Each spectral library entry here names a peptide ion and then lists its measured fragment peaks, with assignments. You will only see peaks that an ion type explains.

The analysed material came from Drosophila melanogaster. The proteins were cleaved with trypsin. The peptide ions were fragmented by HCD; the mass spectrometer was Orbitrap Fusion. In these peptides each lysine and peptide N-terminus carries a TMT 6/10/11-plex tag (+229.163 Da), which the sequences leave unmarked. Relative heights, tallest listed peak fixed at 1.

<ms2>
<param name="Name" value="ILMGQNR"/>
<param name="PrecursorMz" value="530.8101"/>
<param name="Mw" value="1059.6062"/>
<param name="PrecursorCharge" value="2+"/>
<mzs>158.09 175.12 186.09 217.14 230.17 245.13 272.14 289.16 300.13 315.26 317.13 343.25 400.19 417.22 428.34 430.21 456.34 457.22 474.24 521.81 522.30 559.38 587.38 588.26 605.28 644.40 701.34 718.37 744.46 772.46 858.51 886.50</mzs>
<intensities>0.146 0.516 0.081 0.034 1.000 0.043 0.238 0.056 0.030 0.397 0.042 0.545 0.035 0.029 0.058 0.031 0.676 0.094 0.153 0.047 0.116 0.059 0.472 0.084 0.246 0.373 0.102 0.659 0.127 0.229 0.028 0.059</intensities>
<annotation>"y1-NH3" "y1" "internal GQ" "internal LM-CO" "whole tag" "internal LM" "y2-NH3" "y2" "internal GQN" "a1" "internal MGQ" "b1" "y3-NH3" "y3" "a2" "internal LMGQ" "b2" "y4-NH3" "y4" "p-H2O^2" "p-NH3^2" "a3" "b3" "y5-NH3" "y5" "b4" "y6-NH3" "y6" "a5" "b5" "a6" "b6"</annotation>
</ms2>
Reliability: 0.99

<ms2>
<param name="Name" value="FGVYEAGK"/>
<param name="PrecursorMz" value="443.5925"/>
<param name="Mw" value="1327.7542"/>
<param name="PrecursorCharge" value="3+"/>
<mzs>120.08 136.08 188.64 217.15 230.17 265.12 293.11 349.24 376.27 377.24 406.26 433.30 434.26 504.33 505.33 533.33 615.36 633.38 668.40 696.39 797.44 825.43</mzs>
<intensities>0.036 0.849 0.013 0.022 0.382 0.050 0.044 0.065 0.255 0.174 0.057 0.952 0.790 0.548 0.686 1.000 0.109 0.133 0.170 0.351 0.074 0.129</intensities>
<annotation>"imm. F" "imm. Y" "y1^2" "y2^2" "whole tag" "internal YE-CO" "internal YE" "a1" "y1" "b1" "a2" "y2" "b2" "y3" "a3" "b3" "y4-H2O" "y4" "a4" "b4" "a5" "b5"</annotation>
</ms2>
Reliability: 0.99